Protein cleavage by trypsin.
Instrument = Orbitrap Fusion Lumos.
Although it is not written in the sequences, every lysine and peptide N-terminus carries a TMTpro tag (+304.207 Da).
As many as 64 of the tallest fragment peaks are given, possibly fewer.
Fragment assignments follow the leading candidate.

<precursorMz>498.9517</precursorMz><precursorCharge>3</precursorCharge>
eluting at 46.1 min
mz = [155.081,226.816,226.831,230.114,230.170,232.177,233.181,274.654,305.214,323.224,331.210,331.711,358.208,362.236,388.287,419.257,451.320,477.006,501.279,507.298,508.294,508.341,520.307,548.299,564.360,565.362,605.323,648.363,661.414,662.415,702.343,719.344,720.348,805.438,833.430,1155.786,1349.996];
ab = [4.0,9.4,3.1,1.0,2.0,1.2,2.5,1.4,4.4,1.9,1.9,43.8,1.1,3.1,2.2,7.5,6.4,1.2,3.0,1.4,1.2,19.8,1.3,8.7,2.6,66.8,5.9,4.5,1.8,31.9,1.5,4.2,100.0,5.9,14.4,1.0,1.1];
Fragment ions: 451.320 (y1 +K), 508.341 (y2 +G), 565.362 (y3 +G), 662.415 (y4 +P), 331.711 (y4 2+), 362.236 (b1 +G), 419.257 (b2 +G), 548.299 (b3 +E), 605.323 (b4 +G), 720.348 (b5 +D), 833.430 (b6 +L), 702.343 (b5-H2O), 520.307 (a3), 805.438 (a6), 155.081 (int PG), 305.214 (tag ion)
Likeliest peptide: GGEGDLPGGK - high, 99%
Formula: C52[13C]14H109N13[15N]4O21 | Theoretical neutral mass: 1493.8335 Da | Precursor error: -0.2 ppm | Matched intensity: 87% | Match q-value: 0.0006 | Species: Bdellovibrio bacteriovorus | Measured neutral mass: 1493.833 Da | Termini: one end was not made by the enzyme | Order taken from the database: none